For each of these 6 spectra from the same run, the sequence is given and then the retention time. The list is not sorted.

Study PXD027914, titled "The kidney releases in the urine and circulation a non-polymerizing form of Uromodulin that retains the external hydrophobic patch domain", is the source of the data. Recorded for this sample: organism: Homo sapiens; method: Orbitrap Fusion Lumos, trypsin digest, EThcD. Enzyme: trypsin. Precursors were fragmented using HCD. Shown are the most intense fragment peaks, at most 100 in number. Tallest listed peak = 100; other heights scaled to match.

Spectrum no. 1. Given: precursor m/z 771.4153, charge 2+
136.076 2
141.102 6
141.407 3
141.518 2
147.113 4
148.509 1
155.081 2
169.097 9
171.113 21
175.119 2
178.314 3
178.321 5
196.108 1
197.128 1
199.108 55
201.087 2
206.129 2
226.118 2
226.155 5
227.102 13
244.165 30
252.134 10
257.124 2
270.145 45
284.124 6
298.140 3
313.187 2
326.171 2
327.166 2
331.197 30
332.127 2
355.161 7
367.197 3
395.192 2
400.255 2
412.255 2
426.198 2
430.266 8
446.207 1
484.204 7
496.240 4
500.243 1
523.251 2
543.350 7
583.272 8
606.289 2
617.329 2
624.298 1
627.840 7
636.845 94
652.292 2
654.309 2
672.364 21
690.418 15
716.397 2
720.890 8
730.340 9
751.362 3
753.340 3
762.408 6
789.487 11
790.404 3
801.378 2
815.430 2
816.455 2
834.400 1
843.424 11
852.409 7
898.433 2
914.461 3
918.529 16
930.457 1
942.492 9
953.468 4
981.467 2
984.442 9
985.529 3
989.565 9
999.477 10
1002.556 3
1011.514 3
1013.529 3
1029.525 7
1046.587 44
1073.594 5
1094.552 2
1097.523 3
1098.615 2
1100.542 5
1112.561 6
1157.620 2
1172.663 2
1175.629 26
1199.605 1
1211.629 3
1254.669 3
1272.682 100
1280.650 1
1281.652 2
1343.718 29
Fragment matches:
141.102	internal PA-CO
147.113	y1
169.097	internal PA
171.113	a2
199.108	b2
201.087	internal AE
226.155	y2-H2O
227.102	internal PE
244.165	y2
252.134	b3-H2O
270.145	b3
284.124	internal PEG
298.140	internal APE
313.187	y3-H2O
331.197	y3
355.161	internal APEG
367.197	b4
395.192	internal PAPE
412.255	y4-H2O
430.266	y4
484.204	internal PEGAE
496.240	b5
523.251	internal PAPEGA
543.350	y5
583.272	internal PEGAEV
606.289	b7-H2O
624.298	b7
627.840	y12-H2O++
636.845	y12++
672.364	y13++
690.418	y6
720.890	y14++
753.340	b8
762.408	precursor-H2O++
789.487	y7
834.400	b9-H2O
852.409	b9
918.529	y8
981.467	b10-H2O
989.565	y9
999.477	b10
1046.587	y10
1094.552	b11-H2O
1112.561	b11
1157.620	y11-H2O
1175.629	y11
1211.629	b12
1254.669	y12-H2O
1272.682	y12
1280.650	b13-H2O
1281.652	b13-H2O isotope
1343.718	y13
Call: TPAPEGAEVFIVSPK 99%
tR = 84.7 min

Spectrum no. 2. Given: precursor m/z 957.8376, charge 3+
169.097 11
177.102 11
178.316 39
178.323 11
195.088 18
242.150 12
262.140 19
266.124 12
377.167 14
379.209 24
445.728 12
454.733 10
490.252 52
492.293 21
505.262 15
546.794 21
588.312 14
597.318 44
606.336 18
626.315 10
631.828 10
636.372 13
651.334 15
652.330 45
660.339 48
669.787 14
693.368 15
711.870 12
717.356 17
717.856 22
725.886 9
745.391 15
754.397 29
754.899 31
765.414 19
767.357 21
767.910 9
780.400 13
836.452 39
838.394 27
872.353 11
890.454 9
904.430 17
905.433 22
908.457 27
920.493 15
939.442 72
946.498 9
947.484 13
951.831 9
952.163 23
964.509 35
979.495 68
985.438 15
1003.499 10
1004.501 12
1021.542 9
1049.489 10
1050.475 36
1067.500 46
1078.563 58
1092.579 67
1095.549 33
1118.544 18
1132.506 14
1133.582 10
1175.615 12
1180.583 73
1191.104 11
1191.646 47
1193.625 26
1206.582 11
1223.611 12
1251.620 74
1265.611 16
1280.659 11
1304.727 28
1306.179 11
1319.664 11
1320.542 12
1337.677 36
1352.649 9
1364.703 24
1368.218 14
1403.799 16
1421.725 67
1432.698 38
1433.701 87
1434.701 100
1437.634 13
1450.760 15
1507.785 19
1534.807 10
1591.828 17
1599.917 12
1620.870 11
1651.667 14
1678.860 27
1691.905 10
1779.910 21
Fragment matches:
195.088	b2
242.150	internal LQ
262.140	y2
266.124	b3
377.167	y3
379.209	b4
445.728	b9-H2O++
454.733	b9++
490.252	b10++
492.293	b5
505.262	y4
546.794	b11++
588.312	b12-H2O++
597.318	b12++
606.336	b6
626.315	y11++
631.828	b13-H2O++
652.330	y5
660.339	b14-H2O++
693.368	b7
725.886	b15++
745.391	b16-H2O++
754.397	b16++
754.899	b16++ isotope
767.357	y6
767.910	y14++
780.400	b8
838.394	y7
890.454	y17++
908.457	b9
939.442	y8
951.831	precursor-H2O+++
952.163	precursor-NH3+++
979.495	b10
1049.489	y9-H2O
1050.475	y9-NH3
1067.500	y9
1092.579	b11
1133.582	y22++
1175.615	b12-H2O
1180.583	y10
1193.625	b12
1251.620	y11
1280.659	b13
1319.664	b14-H2O
1337.677	b14
1364.703	y12
1421.725	y13
1450.760	b15
1507.785	b16
1534.807	y14
1591.828	y15
1620.870	b17
1678.860	y16
1691.905	b18
1779.910	y17
Call: HGALLNSSQALTSGLGLALQTADFKDDK 99%
Another precursor seems to contribute: GFTQDDAHIFC[Carbamidomethyl]TEEQMQAESAAFIK, charge 3, m/z 958.76; its peaks: y6 636.372, y7 765.414, y8 836.452, b8 872.353, y9 964.509, b9 985.438, y10 1095.549, b10 1132.506, y11 1223.611, y12 1352.649, b14 1651.667
tR = 126.1 min

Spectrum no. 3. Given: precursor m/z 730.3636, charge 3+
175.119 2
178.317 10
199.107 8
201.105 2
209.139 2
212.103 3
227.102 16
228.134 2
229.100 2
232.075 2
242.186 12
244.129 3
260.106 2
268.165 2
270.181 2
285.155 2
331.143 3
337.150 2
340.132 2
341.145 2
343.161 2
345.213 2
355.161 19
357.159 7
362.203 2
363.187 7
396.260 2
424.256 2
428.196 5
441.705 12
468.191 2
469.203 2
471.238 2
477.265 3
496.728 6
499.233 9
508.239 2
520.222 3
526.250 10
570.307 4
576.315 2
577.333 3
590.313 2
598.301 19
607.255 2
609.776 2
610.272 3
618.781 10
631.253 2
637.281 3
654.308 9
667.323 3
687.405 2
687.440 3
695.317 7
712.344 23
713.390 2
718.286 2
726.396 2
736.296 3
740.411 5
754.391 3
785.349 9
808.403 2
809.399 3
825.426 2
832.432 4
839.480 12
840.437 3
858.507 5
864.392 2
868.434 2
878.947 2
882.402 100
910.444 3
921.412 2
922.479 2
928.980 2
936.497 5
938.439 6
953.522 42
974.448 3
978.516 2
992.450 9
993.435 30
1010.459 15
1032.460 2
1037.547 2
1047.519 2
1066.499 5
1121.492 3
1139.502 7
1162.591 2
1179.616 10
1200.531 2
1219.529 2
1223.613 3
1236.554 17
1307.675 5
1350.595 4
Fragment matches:
199.107	internal PE-CO
201.105	internal PM-CO
212.103	internal NP
227.102	internal PE
229.100	internal PM
232.075	internal C[Carbamidomethyl]A
242.186	b2
260.106	internal MQ
268.165	internal PGL
285.155	internal AVN
331.143	internal GLC[Carbamidomethyl]
337.150	internal PEQ-H2O
341.145	internal NPE
355.161	internal PEQ
357.159	internal QPM
363.187	y3
396.260	b4
428.196	internal PGLC[Carbamidomethyl]
441.705	y7++
469.203	internal NPEQ
477.265	b9++
496.728	y8-H2O++
499.233	internal PGLC[Carbamidomethyl]A
508.239	y4-H2O
520.222	internal PMQY
526.250	y4
590.313	b11++
598.301	internal PGLC[Carbamidomethyl]AV
607.255	internal PMQYS
609.776	y10-H2O++
610.272	y10-NH3++
618.781	y10++
637.281	y5-NH3
654.308	y5
736.296	internal PMQYSE
740.411	b7
785.349	y6
839.480	b8
864.392	y7-H2O
882.402	y7
936.497	b9-NH3
953.522	b9
974.448	y17++
992.450	y8-H2O
993.435	y8-NH3
1010.459	y8
1121.492	y9-H2O
1139.502	y9
1162.591	b11-NH3
1179.616	b11
1219.529	y10-NH3
1236.554	y10
1307.675	b12
1350.595	y11
Call: LKPGLC[Carbamidomethyl]AVNPEQPMQYSEK 99%
tR = 66.0 min

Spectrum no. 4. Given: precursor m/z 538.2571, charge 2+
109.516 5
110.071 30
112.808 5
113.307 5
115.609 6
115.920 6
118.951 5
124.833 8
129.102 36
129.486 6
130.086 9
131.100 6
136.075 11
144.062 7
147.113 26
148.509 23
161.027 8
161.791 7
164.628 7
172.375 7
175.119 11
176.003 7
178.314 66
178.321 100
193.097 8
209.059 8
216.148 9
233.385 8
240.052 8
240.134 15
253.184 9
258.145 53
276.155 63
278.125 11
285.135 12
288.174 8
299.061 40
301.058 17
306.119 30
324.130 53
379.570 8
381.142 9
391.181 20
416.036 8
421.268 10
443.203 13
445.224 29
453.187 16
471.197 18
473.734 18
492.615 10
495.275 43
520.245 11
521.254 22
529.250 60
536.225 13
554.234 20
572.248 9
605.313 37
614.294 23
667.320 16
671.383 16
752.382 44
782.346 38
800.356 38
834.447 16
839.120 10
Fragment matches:
110.071	imm(H)
129.102	y1-H2O
130.086	y1-NH3
147.113	y1
258.145	y2-H2O
276.155	y2
285.135	internal HF
306.119	b3-H2O
324.130	b3
391.181	y3
443.203	a4
445.224	y7++
453.187	b4-H2O
471.197	b4
473.734	y8++
529.250	precursor-H2O++
554.234	b5-H2O
572.248	b5
605.313	y5
667.320	b6-H2O
752.382	y6
782.346	b7-H2O
800.356	b7
Call: EGHFTIDEK 99%
tR = 16.9 min

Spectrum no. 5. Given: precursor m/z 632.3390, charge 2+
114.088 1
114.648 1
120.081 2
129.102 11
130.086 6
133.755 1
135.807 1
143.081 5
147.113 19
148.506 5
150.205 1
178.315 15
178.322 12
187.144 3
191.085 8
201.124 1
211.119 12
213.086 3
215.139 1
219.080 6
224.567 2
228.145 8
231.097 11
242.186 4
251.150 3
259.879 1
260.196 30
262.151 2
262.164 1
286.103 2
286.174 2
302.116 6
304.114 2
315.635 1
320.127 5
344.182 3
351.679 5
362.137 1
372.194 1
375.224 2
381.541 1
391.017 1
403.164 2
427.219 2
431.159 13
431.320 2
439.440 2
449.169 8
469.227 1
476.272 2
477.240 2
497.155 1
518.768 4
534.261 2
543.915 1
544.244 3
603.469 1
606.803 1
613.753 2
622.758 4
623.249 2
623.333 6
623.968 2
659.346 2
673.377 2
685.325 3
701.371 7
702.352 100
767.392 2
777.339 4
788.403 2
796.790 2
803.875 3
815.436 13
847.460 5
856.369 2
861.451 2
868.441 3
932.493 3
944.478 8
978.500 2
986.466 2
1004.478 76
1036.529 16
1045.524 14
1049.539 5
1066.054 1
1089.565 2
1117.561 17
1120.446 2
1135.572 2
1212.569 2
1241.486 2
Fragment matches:
120.081	imm(F)
129.102	y1-H2O
130.086	y1-NH3
147.113	y1
211.119	b2-NH3
228.145	b2
242.186	y2-H2O
260.196	y2
286.103	internal STD-H2O
304.114	internal STD
375.224	y3
476.272	y4
518.768	y10++
623.333	precursor-H2O++
673.377	a7
701.371	b7
767.392	y7
788.403	b8
868.441	y8
986.466	b10-H2O
1004.478	b10
1036.529	y10
1089.565	a11
1117.561	b11
Call: ARPATGFSTDLK 99%
tR = 27.5 min

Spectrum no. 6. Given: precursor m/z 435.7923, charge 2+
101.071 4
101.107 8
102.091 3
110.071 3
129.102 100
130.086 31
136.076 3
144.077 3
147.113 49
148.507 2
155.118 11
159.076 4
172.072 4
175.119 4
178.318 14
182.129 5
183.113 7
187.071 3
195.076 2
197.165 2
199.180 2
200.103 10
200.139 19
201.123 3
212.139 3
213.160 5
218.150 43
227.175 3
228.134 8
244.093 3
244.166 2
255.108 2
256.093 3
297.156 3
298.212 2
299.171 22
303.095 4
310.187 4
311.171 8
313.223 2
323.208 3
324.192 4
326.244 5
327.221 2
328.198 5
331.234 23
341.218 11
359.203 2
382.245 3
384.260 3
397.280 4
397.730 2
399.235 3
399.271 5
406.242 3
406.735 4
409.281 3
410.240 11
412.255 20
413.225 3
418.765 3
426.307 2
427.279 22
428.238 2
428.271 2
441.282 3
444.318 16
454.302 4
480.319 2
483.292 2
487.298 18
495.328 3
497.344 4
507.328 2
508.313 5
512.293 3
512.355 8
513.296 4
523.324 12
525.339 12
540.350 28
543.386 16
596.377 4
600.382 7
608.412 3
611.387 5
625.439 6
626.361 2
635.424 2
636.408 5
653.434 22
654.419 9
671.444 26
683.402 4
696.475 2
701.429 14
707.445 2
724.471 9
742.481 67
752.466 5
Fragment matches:
101.071	imm(Q)
101.107	a1
129.102	y1-H2O
130.086	y1-NH3
147.113	y1
182.129	b2-H2O
183.113	b2-NH3
199.180	internal LL-CO
200.103	internal AQ
200.139	b2
201.123	y2-NH3
213.160	internal VL
218.150	y2
227.175	internal LL
228.134	internal QV
298.212	internal LLA
299.171	internal AQV
310.187	b3-H2O
311.171	b3-NH3
313.223	y3-H2O
326.244	internal VLL
327.221	b6++
328.198	b3
331.234	y3
341.218	internal QVL
397.280	internal VLLA
410.240	b4-NH3
412.255	internal AQVL
426.307	y4-H2O
427.279	precursor-NH3++
444.318	y4
454.302	internal QVLL
512.355	a5
523.324	b5-NH3
540.350	b5
543.386	y5
625.439	a6
635.424	b6-H2O
636.408	b6-NH3
653.434	b6
654.419	y6-NH3
671.444	y6
696.475	a7
707.445	b7-NH3
724.471	b7
742.481	y7
Call: KAQVLLAK 99%
tR = 9.2 min